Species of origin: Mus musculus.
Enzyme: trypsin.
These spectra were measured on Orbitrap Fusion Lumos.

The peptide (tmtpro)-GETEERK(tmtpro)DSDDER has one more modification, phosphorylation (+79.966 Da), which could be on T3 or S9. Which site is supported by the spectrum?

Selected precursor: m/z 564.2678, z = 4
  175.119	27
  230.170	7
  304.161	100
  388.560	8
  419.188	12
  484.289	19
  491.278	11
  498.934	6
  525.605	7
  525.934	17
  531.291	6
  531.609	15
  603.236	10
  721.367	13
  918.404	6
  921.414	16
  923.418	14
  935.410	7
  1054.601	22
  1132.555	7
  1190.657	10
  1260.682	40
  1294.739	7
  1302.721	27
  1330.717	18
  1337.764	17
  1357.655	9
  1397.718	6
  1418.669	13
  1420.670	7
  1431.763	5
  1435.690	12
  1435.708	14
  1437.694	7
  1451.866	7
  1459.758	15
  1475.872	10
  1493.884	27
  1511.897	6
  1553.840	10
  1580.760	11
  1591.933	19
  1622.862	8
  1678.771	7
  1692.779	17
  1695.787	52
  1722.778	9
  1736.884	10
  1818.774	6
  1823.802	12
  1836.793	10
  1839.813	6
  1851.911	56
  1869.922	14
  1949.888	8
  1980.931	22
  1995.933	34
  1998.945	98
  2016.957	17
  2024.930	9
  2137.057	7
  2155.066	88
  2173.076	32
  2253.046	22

The modification sits at S9, so the peptide is (tmtpro)-GETEERK(tmtpro)DS(ph)DDER. The ion evidence from b4 at 721.367 and b8 at 1553.840 matches a modified S9 and not a modification on T3.

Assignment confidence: near certain, 98%
Explained peaks: 175.119 -> y1, 304.161 -> y2, 419.188 -> y3, 491.278 -> b2, 603.236 -> y5-H3PO4, 721.367 -> b4, 1435.708 -> y9-H3PO4, 1553.840 -> b8, 1622.862 -> b9-H3PO4